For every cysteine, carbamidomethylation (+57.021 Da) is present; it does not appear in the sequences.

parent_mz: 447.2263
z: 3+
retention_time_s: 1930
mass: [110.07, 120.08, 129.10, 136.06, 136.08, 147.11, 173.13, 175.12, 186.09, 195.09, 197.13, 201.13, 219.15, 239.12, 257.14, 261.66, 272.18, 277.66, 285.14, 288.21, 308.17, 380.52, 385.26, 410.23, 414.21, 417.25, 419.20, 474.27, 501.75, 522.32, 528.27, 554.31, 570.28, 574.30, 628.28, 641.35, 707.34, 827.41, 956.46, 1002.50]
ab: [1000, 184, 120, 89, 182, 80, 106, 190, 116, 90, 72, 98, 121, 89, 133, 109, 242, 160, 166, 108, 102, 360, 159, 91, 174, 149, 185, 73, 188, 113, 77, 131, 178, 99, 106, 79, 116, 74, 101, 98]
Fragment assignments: y1 (175.12), y2 (288.21), y3 (417.25), y4 (554.31), y4++ (277.66), y5 (641.35), y7 (827.41), y7++ (414.21), y8 (956.46), y9++ (528.27), b2 (285.14), b5 (628.28), a2 (257.14), imm(H) (110.07), imm(F) (120.08)
Match: HFVEDASHELR 0.99
Chemical formula: C58H86N18O19 | Precursor error: +18.9 ppm | Explained intensity: 46% | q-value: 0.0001 | Protein match: Signal transduction histidine-protein kinase ArlS (BTBSAS_20221, A0A1D2KQU3) | Protein positions: 253-263 | Organism: Brochothrix thermosphacta

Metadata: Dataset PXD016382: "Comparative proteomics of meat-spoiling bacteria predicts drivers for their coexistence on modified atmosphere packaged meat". Sample conditions: material: bacterial cells; medium: meat simulation medium; time: exponential growth phase. Digestion protease: trypsin. The mass spectrometer used was Q Exactive HF-X, with HCD as the fragmentation method.